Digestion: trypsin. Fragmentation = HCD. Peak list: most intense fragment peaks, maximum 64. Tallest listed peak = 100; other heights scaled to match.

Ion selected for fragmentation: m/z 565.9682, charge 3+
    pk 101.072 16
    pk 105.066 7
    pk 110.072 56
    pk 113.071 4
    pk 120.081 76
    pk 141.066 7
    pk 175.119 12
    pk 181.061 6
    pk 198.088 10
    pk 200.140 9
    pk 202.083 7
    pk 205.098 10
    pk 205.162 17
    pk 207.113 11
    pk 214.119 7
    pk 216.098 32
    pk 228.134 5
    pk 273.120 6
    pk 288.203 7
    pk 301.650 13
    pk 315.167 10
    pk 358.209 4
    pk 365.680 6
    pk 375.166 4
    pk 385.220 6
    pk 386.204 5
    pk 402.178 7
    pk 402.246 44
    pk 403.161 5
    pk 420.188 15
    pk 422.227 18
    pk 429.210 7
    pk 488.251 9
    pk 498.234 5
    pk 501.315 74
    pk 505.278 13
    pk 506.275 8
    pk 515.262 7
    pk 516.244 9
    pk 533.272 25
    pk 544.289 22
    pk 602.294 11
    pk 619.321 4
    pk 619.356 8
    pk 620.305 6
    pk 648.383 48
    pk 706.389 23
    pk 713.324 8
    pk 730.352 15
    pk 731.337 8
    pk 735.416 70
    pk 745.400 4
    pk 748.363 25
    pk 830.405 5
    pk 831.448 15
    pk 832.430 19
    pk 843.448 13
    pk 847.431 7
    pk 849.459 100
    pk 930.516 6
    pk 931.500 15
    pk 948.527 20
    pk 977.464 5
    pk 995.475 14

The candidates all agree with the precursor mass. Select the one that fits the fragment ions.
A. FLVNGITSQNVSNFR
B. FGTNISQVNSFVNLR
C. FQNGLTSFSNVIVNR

B = FGTNISQVNSFVNLR. b and y ion matches: 1 for A, 14 for B and 4 for C.

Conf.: 0.99
Fragment assignments: imm(Q) = 101.07 | imm(F) = 120.08 | y_1 = 175.12 | internal TN-H2O = 198.09 | internal NI-CO = 200.14 | internal NS = 202.08 | b_2 = 205.10 | internal VN = 214.12 | internal TN = 216.10 | internal NI = 228.13 | internal GTN = 273.12 | y_2 = 288.20 | internal NIS = 315.17 | y_3-NH3 = 385.22 | internal GTNI = 386.20 | b_4-H2O = 402.18 | y_3 = 402.25 | b_4-NH3 = 403.16 | b_4 = 420.19 | internal SQVN = 429.21 | y_4 = 501.32 | a_5 = 505.28 | b_5-H2O = 515.26 | b_5-NH3 = 516.24 | b_5 = 533.27 | b_6-H2O = 602.29 | b_6 = 620.31 | y_5 = 648.38 | b_7-H2O = 730.35 | b_7-NH3 = 731.34 | y_6 = 735.42 | b_7 = 748.36 | b_8-NH3 = 830.41 | y_7-H2O = 831.45 | y_7-NH3 = 832.43 | b_8 = 847.43 | y_7 = 849.46 | y_8-H2O = 930.52 | y_8-NH3 = 931.50 | y_8 = 948.53